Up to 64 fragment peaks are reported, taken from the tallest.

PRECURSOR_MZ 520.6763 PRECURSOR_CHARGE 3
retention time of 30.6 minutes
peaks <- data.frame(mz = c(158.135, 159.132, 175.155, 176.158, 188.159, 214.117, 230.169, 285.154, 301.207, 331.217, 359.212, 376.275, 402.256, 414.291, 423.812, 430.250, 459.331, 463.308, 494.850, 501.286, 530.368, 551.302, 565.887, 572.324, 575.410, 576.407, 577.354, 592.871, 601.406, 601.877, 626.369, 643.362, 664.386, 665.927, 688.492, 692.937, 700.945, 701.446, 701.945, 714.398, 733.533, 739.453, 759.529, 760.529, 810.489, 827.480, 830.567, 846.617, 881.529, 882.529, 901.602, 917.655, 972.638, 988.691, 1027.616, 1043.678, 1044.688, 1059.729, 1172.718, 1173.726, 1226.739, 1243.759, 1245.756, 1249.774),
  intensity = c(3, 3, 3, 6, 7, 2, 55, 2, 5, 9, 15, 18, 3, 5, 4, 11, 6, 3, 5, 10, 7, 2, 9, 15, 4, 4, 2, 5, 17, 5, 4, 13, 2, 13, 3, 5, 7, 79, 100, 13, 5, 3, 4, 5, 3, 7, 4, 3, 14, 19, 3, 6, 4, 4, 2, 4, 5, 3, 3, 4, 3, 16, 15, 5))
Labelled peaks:
  376.275 y1
  733.533 y2
  846.617 y3
  423.812 y3^2+
  917.655 y4
  459.331 y4^2+
  988.691 y5
  494.850 y5^2+
  1059.729 y6
  530.368 y6^2+
  565.887 y7^2+
  601.406 y8^2+
  359.212 b1
  430.250 b2
  501.286 b3
  572.324 b4
  643.362 b5
  714.398 b6
  827.480 b7
  592.871 b8^2+
  331.217 a1
  402.256 a2
  214.117 int. AAA
  285.154 int. AAAA
  230.169 tag ion
Top hit: (tmt)-EAAAAALK(tmt)K(tmt)
Conf.: firm, 99%
Modified residues: a TMT 6/10/11-plex tag on the N-terminus, a TMT 6/10/11-plex tag on K8 and a TMT 6/10/11-plex tag on K9; Formula: C62[13C]12H129N14[15N]3O18; Matched intensity: 39%; Bond coverage: 8 of 8; From protein: NAD(P)H dehydrogenase [quinone] 1 (NQO1, P15559); Protein's organism: Homo sapiens

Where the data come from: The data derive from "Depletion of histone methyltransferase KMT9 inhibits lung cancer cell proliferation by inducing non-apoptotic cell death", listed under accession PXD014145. This one is from Homo sapiens. Sample conditions: strain: A549; material: cells; time: 3 days after transfection; medium: DMEM with 10% fetal calf serum; mixed conditions: siControl and siKMT9alpha knock-down, 4 replicates each. The enzyme used for digestion was trypsin. Acquisition details: instrument Q Exactive, fragmentation HCD.